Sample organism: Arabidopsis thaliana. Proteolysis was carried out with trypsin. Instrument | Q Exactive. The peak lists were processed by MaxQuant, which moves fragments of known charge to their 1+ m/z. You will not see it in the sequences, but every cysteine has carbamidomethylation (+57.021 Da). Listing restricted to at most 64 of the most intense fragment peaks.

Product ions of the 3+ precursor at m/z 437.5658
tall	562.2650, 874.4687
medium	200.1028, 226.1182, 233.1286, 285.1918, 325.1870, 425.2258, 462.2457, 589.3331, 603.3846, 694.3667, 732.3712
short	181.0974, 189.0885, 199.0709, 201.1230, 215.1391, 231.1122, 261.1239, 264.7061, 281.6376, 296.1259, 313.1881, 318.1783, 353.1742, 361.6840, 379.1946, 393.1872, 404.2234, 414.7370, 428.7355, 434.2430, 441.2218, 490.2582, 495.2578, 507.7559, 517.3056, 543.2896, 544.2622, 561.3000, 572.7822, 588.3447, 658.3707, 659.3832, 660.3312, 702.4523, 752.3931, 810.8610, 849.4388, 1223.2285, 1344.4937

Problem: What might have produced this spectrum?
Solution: PQVHPYVATGNK (prob. 99%)

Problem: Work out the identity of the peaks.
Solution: 226.1182 (b2) | 233.1286 (int(PY-CO)) | 261.1239 (int(PY)) | 318.1783 (y3) | 325.1870 (b3) | 353.1742 (b6-NH3 2+) | 361.6840 (b6 2+) | 425.2258 (y8 2+) | 462.2457 (b4) | 490.2582 (y5) | 543.2896 (y10 2+) | 589.3331 (y6) | 752.3931 (y7) | 849.4388 (y8)

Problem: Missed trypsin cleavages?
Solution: No, none.

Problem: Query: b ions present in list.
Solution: b2, b3, b4 and b6.